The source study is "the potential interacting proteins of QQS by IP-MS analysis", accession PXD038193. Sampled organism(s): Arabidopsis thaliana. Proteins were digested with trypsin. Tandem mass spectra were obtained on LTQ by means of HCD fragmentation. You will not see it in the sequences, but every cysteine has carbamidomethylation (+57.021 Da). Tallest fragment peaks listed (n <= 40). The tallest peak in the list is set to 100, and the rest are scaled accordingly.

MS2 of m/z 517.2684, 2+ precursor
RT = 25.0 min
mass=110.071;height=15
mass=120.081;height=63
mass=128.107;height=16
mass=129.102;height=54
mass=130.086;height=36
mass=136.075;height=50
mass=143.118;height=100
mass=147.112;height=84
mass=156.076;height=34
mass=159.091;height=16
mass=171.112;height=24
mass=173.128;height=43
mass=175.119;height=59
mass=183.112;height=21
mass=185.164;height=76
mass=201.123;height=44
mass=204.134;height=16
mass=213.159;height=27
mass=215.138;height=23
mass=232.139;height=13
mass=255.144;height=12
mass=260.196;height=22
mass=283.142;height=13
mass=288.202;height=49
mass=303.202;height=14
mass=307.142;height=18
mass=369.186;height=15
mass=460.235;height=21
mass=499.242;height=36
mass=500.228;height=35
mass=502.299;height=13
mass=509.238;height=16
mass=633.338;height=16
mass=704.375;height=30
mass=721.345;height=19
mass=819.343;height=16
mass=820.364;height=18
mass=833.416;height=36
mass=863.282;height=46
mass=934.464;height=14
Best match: VTEAMDVLR (0.99)
Modified residues: none
Theoretical neutral mass: 1032.5274 Da
Mass error: -5.0 ppm
Bond coverage: 7 of 8
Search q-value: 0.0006
Measured neutral mass: 1032.522 Da
Peak labels:
  173.128 a2
  175.119 y1
  183.112 b2-H2O
  201.123 b2
  288.202 y2
  502.299 y4
  633.338 y5
  704.375 y6
  833.416 y7
  934.464 y8